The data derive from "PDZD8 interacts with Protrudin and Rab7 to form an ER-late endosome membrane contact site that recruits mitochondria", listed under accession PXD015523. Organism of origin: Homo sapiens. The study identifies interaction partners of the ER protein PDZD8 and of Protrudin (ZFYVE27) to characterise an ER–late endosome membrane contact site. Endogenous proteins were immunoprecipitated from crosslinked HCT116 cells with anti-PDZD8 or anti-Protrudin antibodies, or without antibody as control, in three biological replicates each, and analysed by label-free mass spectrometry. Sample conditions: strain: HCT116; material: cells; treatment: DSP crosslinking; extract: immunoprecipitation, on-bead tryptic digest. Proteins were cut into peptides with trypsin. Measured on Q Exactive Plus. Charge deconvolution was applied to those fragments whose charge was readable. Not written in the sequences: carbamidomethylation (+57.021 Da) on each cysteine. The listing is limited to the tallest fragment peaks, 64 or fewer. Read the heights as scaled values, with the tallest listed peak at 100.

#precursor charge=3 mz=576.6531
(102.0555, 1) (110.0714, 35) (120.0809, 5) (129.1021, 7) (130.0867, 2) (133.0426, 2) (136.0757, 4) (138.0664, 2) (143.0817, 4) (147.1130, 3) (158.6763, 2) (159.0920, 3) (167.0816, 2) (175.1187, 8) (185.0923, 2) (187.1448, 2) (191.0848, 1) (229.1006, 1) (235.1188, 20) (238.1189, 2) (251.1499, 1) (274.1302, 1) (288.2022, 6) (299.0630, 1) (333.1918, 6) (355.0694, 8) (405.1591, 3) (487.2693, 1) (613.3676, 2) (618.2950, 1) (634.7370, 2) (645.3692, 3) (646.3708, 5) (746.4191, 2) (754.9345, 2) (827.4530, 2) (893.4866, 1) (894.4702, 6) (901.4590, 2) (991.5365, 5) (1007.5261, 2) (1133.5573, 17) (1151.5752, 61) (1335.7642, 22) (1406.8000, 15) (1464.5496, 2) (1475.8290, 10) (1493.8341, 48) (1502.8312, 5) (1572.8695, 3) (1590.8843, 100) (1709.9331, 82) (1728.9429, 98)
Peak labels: y1 175.1187 | y7 827.4530 | y12 1335.7642 | y13 1406.8000 | y14 1493.8341 | y15 1590.8843 | b2 235.1188 | y14-H2O 1475.8290 | y15-H2O 1572.8695 | internal AA 143.0817 | internal PS-H2O 167.0816 | internal PS 185.0923 | H immonium 110.0714 | W immonium 159.0920
Best hit: HPSAPAALRPNWALAR
Reliability: strong
Modified residues: none; Elemental formula: C78H122N26O19; Error: -0.3 ppm; Explained intensity: 43%; Backbone bonds with an ion: 6 of 15; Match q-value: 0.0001; Protein match: E3 ubiquitin-protein ligase TRIM4 (TRIM4, Q9C037); Location: 54-69; Neutral mass: 1726.937 Da; Order not fixed by the main ion series: P5-R9, P10-A15